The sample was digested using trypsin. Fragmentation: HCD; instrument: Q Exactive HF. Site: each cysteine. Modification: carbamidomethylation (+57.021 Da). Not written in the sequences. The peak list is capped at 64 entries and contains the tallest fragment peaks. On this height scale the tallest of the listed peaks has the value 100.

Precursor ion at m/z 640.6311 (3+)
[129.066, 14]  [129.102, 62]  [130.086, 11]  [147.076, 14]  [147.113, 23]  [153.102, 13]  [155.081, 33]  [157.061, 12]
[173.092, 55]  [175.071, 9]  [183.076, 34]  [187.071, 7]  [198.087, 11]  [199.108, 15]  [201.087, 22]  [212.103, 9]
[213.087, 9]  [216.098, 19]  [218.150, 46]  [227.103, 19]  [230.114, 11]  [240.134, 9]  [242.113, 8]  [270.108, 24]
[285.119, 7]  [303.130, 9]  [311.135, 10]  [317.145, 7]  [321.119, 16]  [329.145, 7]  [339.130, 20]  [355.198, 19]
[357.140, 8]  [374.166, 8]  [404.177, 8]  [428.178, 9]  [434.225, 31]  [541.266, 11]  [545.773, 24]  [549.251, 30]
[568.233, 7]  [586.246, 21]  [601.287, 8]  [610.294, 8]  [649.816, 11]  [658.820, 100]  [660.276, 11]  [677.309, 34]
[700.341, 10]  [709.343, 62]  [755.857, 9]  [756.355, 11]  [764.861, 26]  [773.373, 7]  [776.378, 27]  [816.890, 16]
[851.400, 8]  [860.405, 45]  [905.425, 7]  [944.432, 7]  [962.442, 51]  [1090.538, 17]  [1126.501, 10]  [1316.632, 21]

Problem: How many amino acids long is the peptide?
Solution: Number of residues: 18.

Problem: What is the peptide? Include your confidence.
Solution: EASSQTPEKGEVQDSEAK (0.99)

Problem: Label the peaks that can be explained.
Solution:
129.102,y1-H2O
130.086,y1-NH3
147.076,int SS-CO
147.113,y1
157.061,int SS-H2O
173.092,a2
175.071,int SS
183.076,b2-H2O
187.071,int GE
198.087,int SQ-H2O
199.108,int TP
201.087,b2
212.103,int QT-H2O
216.098,int SQ
218.150,y2
227.103,int PE
230.114,int QT
270.108,b3-H2O
285.119,int SSQ-H2O
303.130,int SSQ
317.145,int SQT
355.198,int PEK
357.140,b4-H2O
374.166,int ASSQ
404.177,int SSQT
434.225,y4
541.266,int PEKGE
545.773,y10^2
549.251,y5
586.246,b6-H2O
601.287,y11-H2O^2
610.294,y11^2
649.816,y12-H2O^2
658.820,y12^2
677.309,y6
700.341,y13-H2O^2
709.343,y13^2
764.861,y14-NH3^2
773.373,y14^2
776.378,y7
816.890,y15^2
851.400,y16-H2O^2
860.405,y16^2
905.425,y8
944.432,y9-H2O
962.442,y9
1090.538,y10
1126.501,b11-H2O
1316.632,y12

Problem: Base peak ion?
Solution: m/z 658.820 is labelled y12^2, which refers to the last 12 residues (PEKGEVQDSEAK), charge 2+.